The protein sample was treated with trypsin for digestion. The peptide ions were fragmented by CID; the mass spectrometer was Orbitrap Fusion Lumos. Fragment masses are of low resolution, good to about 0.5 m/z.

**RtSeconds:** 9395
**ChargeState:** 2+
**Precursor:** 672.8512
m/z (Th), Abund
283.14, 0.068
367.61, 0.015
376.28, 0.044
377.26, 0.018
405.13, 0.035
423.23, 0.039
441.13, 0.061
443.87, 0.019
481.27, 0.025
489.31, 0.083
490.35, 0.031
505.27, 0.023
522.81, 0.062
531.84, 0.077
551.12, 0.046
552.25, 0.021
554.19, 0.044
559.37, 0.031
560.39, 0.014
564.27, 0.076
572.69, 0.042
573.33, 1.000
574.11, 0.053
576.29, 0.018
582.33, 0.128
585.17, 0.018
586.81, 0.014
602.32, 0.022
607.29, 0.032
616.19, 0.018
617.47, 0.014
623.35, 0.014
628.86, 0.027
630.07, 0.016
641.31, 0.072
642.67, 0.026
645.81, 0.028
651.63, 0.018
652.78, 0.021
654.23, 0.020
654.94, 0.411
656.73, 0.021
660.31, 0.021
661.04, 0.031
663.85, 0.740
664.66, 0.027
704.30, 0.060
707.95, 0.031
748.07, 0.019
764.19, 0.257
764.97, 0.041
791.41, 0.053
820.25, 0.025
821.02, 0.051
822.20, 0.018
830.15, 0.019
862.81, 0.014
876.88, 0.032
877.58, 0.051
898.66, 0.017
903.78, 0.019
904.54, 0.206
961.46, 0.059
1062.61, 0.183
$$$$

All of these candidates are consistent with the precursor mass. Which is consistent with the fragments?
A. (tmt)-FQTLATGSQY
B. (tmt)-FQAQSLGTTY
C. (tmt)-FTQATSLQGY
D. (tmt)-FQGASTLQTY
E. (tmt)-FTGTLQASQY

Answer: B
Matched ions (b and y): 2 for A, 12 for B, 2 for C, 5 for D and 2 for E.

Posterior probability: 0.99
Annotation: 283.14 = y2+, 441.13 = y4+, 554.19 = y5+, 641.31 = y6+, 505.27 = b2+, 704.30 = b4+, 791.41 = b5+, 904.54 = b6+, 961.46 = b7+, 1062.61 = b8+, 423.23 = y4-H2O+, 559.37 = b3-NH3+, 663.85 = precursor-H2O++, 560.39 = b3-NH3+ isotope